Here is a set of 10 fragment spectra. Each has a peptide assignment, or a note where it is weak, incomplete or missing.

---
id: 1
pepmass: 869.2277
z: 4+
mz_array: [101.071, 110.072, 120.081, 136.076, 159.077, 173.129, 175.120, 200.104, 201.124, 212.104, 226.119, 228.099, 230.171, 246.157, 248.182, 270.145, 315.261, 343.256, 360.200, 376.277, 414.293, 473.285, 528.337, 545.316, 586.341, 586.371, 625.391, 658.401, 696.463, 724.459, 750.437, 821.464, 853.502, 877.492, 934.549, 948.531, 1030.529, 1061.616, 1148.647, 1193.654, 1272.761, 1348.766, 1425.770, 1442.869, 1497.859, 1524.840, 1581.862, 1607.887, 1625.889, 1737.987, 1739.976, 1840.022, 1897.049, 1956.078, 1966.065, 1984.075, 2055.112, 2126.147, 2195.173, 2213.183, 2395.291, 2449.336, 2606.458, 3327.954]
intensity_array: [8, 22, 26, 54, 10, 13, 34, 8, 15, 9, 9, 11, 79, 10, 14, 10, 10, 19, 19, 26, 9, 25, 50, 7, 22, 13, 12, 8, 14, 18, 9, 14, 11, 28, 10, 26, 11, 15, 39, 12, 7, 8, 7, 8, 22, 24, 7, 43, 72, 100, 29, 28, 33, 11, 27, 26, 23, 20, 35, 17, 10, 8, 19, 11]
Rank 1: (tmt)-IANPVEGSSGRQVTITGSAASISLAQYLINAR 99%
Modifications: a TMT 6/10/11-plex tag on the N-terminus
Formula: C147[13C]4H254N43[15N]O49
Precursor mass error: -0.7 ppm
Explained intensity: 69%
Marked peaks: intact tag 230.171; b14+ 1625.889; imm. Y 136.076; b3+ 528.337; b14-H2O+ 1607.887; y10+ 1148.647; b21-H2O+ 2195.173; y1+ 175.120; b17+ 1897.049; b16+ 1840.022; y7+ 877.492; b18-H2O+ 1966.065; y8+ 948.531; b18+ 1984.075; y4+ 473.285; b13+ 1524.840; b19+ 2055.112; b20+ 2126.147; y3+ 360.200; b1+ 343.256; b5+ 724.459; b21+ 2213.183; y9+ 1061.616; int(VT) 201.124; a5+ 696.463; int(VT-CO) 173.129; y5+ 586.371; b4+ 625.391; b6+ 853.502; a18+ 1956.078; int(TG) 159.077; y2+ 246.157; a1+ 315.261; b23-H2O+ 2395.291; b2+ 414.293; int(NP) 212.104; y12+ 1348.766; imm. Q 101.071; int(AQ) 200.104; b12+ 1425.770

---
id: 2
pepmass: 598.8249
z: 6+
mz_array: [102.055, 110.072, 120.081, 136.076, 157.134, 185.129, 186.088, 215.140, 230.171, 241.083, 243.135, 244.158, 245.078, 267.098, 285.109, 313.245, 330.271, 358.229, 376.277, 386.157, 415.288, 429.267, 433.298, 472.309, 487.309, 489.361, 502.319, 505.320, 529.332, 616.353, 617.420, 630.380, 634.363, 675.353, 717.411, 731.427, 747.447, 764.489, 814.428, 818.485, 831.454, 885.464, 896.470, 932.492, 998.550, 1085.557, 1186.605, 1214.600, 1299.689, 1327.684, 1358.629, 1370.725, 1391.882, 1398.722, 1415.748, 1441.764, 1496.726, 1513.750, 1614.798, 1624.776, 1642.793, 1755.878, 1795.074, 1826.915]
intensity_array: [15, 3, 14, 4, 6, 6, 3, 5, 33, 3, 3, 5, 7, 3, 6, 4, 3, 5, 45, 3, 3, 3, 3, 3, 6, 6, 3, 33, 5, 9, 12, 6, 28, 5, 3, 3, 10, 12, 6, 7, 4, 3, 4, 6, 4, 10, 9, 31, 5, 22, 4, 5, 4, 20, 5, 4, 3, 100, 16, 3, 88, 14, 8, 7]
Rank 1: (tmt)-QAQQERDELADEIANSSGK(tmt)GALALEEK(tmt) 99%
Modifications: a TMT 6/10/11-plex tag on the N-terminus, a TMT 6/10/11-plex tag on K19 and a TMT 6/10/11-plex tag on K27
Formula: C143[13C]12H258N39[15N]3O54
Precursor mass error: +0.3 ppm
Explained intensity: 81%
Marked peaks: b11+ 1513.750; b12+ 1642.793; y1+ 376.277; intact tag 230.171; y2+ 505.320; b8+ 1214.600; y3+ 634.363; b9+ 1327.684; b10+ 1398.722; a12+ 1614.798; imm. E 102.055; b13+ 1755.878; b7+ 1085.557; y4+ 747.447; y3-H2O+ 616.353; a8+ 1186.605; y5+ 818.485; b14+ 1826.915; int(DE) 245.078; b5+ 814.428; y2-H2O+ 487.309; int(LA-CO) 157.134; int(LA) 185.129; b1+ 358.229; a10+ 1370.725; a9+ 1299.689; y2-H2O++ 244.158; a3+ 529.332; int(EL-CO) 215.140; int(EL) 243.135; int(GK(tmt)G) 472.309; b2+ 429.267; b12-H2O+ 1624.776; int(AN) 186.088; int(SGK(tmt)) 502.319; int(GK(tmt)) 415.288; b11-NH3+ 1496.726

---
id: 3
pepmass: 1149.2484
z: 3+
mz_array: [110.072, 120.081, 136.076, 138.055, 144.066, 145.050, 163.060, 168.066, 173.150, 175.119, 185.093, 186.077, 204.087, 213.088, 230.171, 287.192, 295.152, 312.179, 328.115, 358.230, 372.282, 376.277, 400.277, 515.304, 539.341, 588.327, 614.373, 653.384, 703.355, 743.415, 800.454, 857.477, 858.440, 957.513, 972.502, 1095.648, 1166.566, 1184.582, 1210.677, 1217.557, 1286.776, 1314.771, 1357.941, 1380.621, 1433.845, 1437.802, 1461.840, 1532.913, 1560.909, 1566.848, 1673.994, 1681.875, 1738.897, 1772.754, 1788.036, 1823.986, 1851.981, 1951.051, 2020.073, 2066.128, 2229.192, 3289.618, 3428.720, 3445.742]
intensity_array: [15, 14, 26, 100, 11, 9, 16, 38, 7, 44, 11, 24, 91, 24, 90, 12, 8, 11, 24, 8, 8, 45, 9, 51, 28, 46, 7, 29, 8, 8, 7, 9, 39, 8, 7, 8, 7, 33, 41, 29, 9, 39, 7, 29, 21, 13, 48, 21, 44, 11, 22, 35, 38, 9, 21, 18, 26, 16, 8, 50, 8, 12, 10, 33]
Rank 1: (tmt)-GLDVEDVK(tmt)FVINYDYPNSSEDYIHR 99%
Modifications: a TMT 6/10/11-plex tag on the N-terminus and a TMT 6/10/11-plex tag on K8
Formula: C150[13C]8H235N35[15N]2O49
Precursor mass error: -0.3 ppm
Explained intensity: 50%
Marked peaks: intact tag 230.171; b3+ 515.304; b14+ 2066.128; b9+ 1461.840; y4+ 588.327; y1+ 175.119; b10+ 1560.909; b6+ 858.440; b8+ 1314.771; precursor+ 3445.742; y11+ 1380.621; y10+ 1217.557; imm. Y 136.076; b11+ 1673.994; a9+ 1433.845; a10+ 1532.913; b12+ 1788.036; imm. H 110.072; imm. F 120.081; b1+ 287.192; y2+ 312.179; b2+ 400.277; a8+ 1286.776; y14+ 1772.754; b7+ 957.513; y2-NH3+ 295.152; b5+ 743.415; y5+ 703.355; a2+ 372.282; b15+ 2229.192; b4+ 614.373

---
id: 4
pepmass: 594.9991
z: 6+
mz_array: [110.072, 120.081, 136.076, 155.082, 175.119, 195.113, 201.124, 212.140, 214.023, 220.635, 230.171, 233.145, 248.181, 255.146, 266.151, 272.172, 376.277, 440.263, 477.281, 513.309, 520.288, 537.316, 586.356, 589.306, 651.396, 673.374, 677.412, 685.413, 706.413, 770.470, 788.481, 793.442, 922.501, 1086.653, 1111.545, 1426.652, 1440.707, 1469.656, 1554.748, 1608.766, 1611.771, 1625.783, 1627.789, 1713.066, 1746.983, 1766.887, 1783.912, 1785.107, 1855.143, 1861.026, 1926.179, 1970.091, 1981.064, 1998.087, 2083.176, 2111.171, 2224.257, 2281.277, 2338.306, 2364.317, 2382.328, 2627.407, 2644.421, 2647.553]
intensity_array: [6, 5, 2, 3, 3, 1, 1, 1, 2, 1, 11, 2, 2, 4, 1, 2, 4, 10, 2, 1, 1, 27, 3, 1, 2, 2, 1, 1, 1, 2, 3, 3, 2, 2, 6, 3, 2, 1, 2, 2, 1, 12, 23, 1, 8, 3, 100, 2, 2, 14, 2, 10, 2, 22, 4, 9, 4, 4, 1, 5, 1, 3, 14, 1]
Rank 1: (tmt)-VYEGERPLTK(tmt)DNHLLGTFDLTGIPPAPR 90%
Modifications: a TMT 6/10/11-plex tag on the N-terminus and a TMT 6/10/11-plex tag on K10
Formula: C156[13C]8H260N40[15N]2O46
Precursor mass error: +0.1 ppm
Explained intensity: 46%
Marked peaks: y5+ 537.316; b13+ 1998.087; b12+ 1861.026; b19+ 2644.421; intact tag 230.171; a13+ 1970.091; y4+ 440.263; b14+ 2111.171; b11+ 1746.983; imm. H 110.072; b17-H2O+ 2364.317; imm. F 120.081; a14+ 2083.176; b15+ 2224.257; y2-NH3+ 255.146; b16+ 2281.277; y1+ 175.119; b19-NH3+ 2627.407; imm. Y 136.076; b13-NH3+ 1981.064; y2+ 272.172; b12-NH3++ 922.501; y4++ 220.635; b17+ 2382.328; y5-NH3+ 520.288; int(PPA) 266.151

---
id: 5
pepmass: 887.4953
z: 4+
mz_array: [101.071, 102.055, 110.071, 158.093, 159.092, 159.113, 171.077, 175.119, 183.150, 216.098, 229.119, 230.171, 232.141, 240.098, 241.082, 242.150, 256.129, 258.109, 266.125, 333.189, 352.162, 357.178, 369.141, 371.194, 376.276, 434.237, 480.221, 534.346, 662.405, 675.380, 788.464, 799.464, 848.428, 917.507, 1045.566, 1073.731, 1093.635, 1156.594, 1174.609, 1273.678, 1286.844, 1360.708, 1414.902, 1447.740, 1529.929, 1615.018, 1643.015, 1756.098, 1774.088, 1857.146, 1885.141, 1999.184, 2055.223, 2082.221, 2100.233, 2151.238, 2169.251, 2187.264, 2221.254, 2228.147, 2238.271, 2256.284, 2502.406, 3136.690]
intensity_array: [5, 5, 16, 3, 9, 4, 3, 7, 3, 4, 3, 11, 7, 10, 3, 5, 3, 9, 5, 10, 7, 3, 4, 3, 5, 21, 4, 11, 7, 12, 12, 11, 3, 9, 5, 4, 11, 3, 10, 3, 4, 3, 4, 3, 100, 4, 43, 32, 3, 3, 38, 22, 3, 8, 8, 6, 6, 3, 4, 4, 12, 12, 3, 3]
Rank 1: (tmt)-K(tmt)K(tmt)EVNQDILENTSSVEQELQITTGR 99%
Modifications: a TMT 6/10/11-plex tag on the N-terminus, a TMT 6/10/11-plex tag on K1 and a TMT 6/10/11-plex tag on K2
Formula: C143[13C]12H263N38[15N]3O52
Precursor mass error: +0.3 ppm
Explained intensity: 76%
Marked peaks: b7+ 1529.929; b8+ 1643.015; b10+ 1885.141; b9+ 1756.098; b11+ 1999.184; y4+ 434.237; y6+ 675.380; y7+ 788.464; b14-H2O+ 2256.284; intact tag 230.171; y10+ 1174.609; y3+ 333.189; int(EQ-H2O) 240.098; int(EQ) 258.109; y8+ 917.507; b12-H2O+ 2082.221; b12+ 2100.233; y2+ 232.141; y1+ 175.119; b13-H2O+ 2169.251; imm. Q 101.071; int(LQ) 242.150; imm. E 102.055; y9+ 1045.566; b6+ 1414.902; int(NT) 216.098; b5+ 1286.844; a8+ 1615.018; b3+ 1073.731; b16+ 2502.406; y12+ 1360.708; int(QDI) 357.178; int(QEL) 371.194; a10+ 1857.146; y1-NH3+ 158.093; b13+ 2187.264; y10-H2O+ 1156.594; y11+ 1273.678; int(EV) 229.119; y13+ 1447.740

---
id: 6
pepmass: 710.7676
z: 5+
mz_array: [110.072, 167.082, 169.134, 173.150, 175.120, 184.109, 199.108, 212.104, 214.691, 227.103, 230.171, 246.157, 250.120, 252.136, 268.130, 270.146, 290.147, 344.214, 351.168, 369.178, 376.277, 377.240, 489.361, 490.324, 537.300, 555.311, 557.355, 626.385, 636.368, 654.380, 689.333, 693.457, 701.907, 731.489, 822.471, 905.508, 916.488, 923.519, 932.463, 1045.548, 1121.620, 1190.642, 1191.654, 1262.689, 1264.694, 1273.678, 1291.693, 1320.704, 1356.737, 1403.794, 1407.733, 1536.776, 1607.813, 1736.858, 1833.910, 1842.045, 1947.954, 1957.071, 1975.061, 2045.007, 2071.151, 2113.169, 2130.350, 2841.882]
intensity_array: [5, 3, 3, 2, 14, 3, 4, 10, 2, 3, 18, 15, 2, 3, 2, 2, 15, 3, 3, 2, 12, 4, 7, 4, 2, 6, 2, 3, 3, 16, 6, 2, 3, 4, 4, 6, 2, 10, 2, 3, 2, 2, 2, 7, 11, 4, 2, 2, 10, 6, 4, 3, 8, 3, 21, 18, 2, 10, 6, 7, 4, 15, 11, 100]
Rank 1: (tmt)-THSVPATPTSTPVPNPEAESSSK(tmt)EGELDAR 99%
Modifications: a TMT 6/10/11-plex tag on the N-terminus and a TMT 6/10/11-plex tag on K23
Formula: C145[13C]8H247N39[15N]2O55
Precursor mass error: +0.4 ppm
Explained intensity: 35%
Marked peaks: y15+ 1833.910; intact tag 230.171; b4+ 654.380; y2+ 246.157; y1+ 175.120; b7+ 923.519; y13+ 1607.813; y17+ 2045.007; b3+ 555.311; b7-H2O+ 905.508; imm. H 110.072; y11+ 1407.733; b6+ 822.471; y14+ 1736.858; b4-H2O+ 636.368; y12+ 1536.776; int(PAT-H2O) 252.136; a4+ 626.385; b3-H2O+ 537.300; int(PAT) 270.146; b11-H2O+ 1291.693; y16+ 1947.954; b10-H2O+ iso1 1191.654; b9+ 1121.620; y10+ 1320.704; b10-H2O+ 1190.642

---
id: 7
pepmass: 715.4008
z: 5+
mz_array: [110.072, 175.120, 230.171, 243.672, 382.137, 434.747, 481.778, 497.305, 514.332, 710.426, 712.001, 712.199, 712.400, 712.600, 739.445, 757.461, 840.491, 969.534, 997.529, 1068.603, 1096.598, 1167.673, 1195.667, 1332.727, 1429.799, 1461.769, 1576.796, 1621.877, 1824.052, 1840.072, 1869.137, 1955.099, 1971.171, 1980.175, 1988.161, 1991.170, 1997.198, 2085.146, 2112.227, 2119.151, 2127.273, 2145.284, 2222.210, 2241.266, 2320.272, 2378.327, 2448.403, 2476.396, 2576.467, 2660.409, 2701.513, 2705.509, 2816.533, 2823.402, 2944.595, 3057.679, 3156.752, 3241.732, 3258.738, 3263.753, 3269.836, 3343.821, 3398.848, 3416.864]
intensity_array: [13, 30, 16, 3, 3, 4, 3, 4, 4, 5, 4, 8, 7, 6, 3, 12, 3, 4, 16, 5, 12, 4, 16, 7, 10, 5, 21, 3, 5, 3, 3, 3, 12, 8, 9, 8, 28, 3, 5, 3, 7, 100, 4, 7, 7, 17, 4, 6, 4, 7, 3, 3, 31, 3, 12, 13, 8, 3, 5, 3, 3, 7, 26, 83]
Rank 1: (tmt)-RQPQEEVVHEDQGK(tmt)K(tmt)PQDQLVIER 99%
Modifications: a TMT 6/10/11-plex tag on the N-terminus, a TMT 6/10/11-plex tag on K14 and a TMT 6/10/11-plex tag on K15
Formula: C146[13C]12H261N42[15N]3O48
Precursor mass error: -0.1 ppm
Explained intensity: 57%
Marked peaks: b18+ 2816.533; y1+ 175.120; y13+ 1997.198; b23+ 3398.848; b11+ 1576.796; y16+ 2378.327; b6+ 997.529; intact tag 230.171; b8+ 1195.667; b20+ 3057.679; imm. H 110.072; y6+ 757.461; b7+ 1096.598; b19+ 2944.595; b21+ 3156.752; precursor-NH3^5 iso1 712.199; y13-NH3+ 1980.175; b9+ 1332.727; y15+ 2241.266; precursor-NH3^5 iso2 712.400; b15+ 2476.396; precursor-NH3^5 iso3 712.600; a7+ 1068.603; y14+ 2112.227; b10+ 1461.769; b2-NH3+ 497.305; precursor-NH3^5 712.001; a8+ 1167.673; a6+ 969.534; b2+ 514.332; a15+ 2448.403; y18+ 2576.467; b5++ 434.747; b14+ 2119.151; y19+ 2705.509; y12+ 1869.137; b22+ 3269.836; b17+ 2701.513; b4+ 739.445; int(HED) 382.137

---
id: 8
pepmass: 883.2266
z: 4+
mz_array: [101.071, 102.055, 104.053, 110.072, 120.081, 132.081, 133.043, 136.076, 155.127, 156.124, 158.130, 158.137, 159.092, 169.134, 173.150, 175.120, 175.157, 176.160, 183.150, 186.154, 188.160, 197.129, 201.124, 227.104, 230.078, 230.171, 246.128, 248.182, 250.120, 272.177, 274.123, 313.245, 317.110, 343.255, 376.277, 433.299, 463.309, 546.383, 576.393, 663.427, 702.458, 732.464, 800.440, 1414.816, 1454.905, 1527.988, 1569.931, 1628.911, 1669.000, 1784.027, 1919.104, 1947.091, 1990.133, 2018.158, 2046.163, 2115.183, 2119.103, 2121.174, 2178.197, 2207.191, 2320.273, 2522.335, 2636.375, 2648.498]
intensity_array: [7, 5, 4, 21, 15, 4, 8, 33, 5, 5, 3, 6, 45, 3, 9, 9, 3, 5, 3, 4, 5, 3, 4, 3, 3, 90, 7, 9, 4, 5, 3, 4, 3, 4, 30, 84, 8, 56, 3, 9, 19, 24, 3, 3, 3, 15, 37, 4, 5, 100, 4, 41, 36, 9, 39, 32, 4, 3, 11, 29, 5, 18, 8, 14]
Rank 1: (tmt)-K(tmt)DTFFK(tmt)DVDYVC(cam)ISDNYWLGK(tmt) 99%
Modifications: a TMT 6/10/11-plex tag on the N-terminus, a TMT 6/10/11-plex tag on K1, a TMT 6/10/11-plex tag on K6, carbamidomethylation on C12 and a TMT 6/10/11-plex tag on K21
Formula: C153[13C]16H253N31[15N]4O44S
Precursor mass error: -0.0 ppm
Explained intensity: 66%
Marked peaks: b9+ 1784.027; intact tag 230.171; y2+ 433.299; y3+ 546.383; imm. W 159.092; b10+ 1947.091; b11+ 2046.163; b7+ 1569.931; imm. Y 136.076; y1+ 376.277; y4+ 732.464; b2+ 702.458; imm. F 120.081; a11+ 2018.158; imm. C(cam) 133.043; int(C(cam)I-CO) 246.128; b8+ 1669.000; a10+ 1919.104; int(IS) 201.124; int(SDN) 317.110; b6+ 1454.905; int(DN) 230.078; int(C(cam)I) 274.123

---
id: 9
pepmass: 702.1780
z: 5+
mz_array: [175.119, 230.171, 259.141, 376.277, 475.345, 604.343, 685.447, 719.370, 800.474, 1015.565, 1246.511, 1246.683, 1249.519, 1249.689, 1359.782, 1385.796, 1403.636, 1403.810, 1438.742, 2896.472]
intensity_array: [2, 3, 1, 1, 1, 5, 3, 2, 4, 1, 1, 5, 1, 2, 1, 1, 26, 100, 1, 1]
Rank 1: (tmt)-GEAAAERPGEAAVASSPSK(tmt)ANGQENGHVK(tmt) 60% / another sequence or form 40%
Marked peaks: intact tag 230.171; y1+ 376.277; y2+ 475.345; b13+ 1438.742

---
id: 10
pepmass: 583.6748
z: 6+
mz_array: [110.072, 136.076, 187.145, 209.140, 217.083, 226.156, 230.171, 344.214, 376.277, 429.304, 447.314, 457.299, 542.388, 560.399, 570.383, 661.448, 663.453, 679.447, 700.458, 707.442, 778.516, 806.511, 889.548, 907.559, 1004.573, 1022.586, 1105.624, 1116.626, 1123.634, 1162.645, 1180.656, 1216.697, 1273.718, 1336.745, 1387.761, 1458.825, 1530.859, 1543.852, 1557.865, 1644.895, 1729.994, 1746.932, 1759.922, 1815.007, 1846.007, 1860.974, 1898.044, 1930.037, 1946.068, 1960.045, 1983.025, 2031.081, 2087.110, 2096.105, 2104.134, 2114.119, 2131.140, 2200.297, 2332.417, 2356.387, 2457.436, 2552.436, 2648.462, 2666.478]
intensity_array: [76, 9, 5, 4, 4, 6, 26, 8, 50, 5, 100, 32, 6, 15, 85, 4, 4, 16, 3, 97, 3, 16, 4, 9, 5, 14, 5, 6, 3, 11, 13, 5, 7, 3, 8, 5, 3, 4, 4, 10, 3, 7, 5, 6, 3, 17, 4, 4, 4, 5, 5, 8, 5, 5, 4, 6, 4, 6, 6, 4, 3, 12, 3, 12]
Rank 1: (tmt)-NLLHVTDTGVGMTREELVK(tmt)NLGTIAK(tmt) 99%
Modifications: a TMT 6/10/11-plex tag on the N-terminus, a TMT 6/10/11-plex tag on K19 and a TMT 6/10/11-plex tag on K26
Formula: C145[13C]12H269N38[15N]3O45S
Precursor mass error: -0.1 ppm
Explained intensity: 79%
Marked peaks: y2+ 447.314; b4+ 707.442; b3+ 570.383; imm. H 110.072; y1+ 376.277; b2+ 457.299; intact tag 230.171; b5+ 806.511; a4+ 679.447; y3+ 560.399; b7+ 1022.586; b9+ 1180.656; b19+ 2552.436; b20+ 2666.478; b9-H2O+ 1162.645; b6+ 907.559; b1+ 344.214; y16-H2O+ 2200.297; a3+ 542.388; a2+ 429.304; b8-H2O+ 1105.624; b17+ 2096.105; b16+ 1983.025; b7-H2O+ 1004.573; b6-H2O+ 889.548; int(TD) 217.083; y4+ 661.448; y18-H2O+ 2356.387; y5-H2O+ 700.458; b11+ 1336.745; y19-H2O+ 2457.436; b8+ 1123.634; a5+ 778.516; b20-H2O+ 2648.462

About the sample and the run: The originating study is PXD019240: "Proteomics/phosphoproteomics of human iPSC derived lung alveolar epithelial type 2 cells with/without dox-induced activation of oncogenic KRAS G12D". This one is from Homo sapiens. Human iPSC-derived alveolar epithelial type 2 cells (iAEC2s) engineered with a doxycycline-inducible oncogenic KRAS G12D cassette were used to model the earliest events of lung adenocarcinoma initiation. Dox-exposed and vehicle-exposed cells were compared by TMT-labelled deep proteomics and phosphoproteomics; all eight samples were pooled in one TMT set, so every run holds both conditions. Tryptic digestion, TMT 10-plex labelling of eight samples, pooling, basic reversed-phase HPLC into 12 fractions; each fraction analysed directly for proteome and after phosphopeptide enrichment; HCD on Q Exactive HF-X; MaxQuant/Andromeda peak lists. The protease here was trypsin. For these measurements the instrument was Q Exactive HF-X. Peaks come from MaxQuant's processed lists, in which most multiply charged fragments are given as 1+.